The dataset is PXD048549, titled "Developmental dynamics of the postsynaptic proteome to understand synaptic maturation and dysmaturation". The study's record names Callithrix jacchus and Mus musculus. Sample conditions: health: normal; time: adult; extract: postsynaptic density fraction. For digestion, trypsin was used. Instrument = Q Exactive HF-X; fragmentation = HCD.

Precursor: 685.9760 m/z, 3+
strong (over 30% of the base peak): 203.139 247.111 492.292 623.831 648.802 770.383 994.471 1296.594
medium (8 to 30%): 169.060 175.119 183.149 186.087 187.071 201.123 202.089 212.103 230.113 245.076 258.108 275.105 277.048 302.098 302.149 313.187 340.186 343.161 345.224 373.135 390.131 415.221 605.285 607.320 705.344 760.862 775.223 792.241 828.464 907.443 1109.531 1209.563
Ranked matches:
#1 LC(cm)DEQLSSQSHYDFGLR (0.99)
Modified residues: carboxymethylation on C2
Formula: C87H130N24O32S
Theoretical neutral mass: 2054.9004 Da
Precursor error: +2.8 ppm
Matched intensity: 61%
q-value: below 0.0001
Measured neutral mass: 2054.906 Da
Stretches of unproven order: L1-C2, E4-Q5, S8-Q9, G15-L16
Fragment ions: [(175.119, "y1"), (345.224, "y3"), (492.292, "y4"), (607.320, "y5"), (770.383, "y6"), (907.443, "y7"), (994.471, "y8"), (1209.563, "y10"), (605.285, "y10++"), (1296.594, "y11"), (648.802, "y11++"), (705.344, "y12++"), (275.105, "b2"), (390.131, "b3"), (760.862, "y13-NH3++"), (247.111, "a2"), (201.123, "int. LS"), (230.113, "int. EQ-CO"), (245.076, "int. DE"), (258.108, "int. EQ"), (277.048, "int. C(cm)D"), (373.135, "int. DEQ")]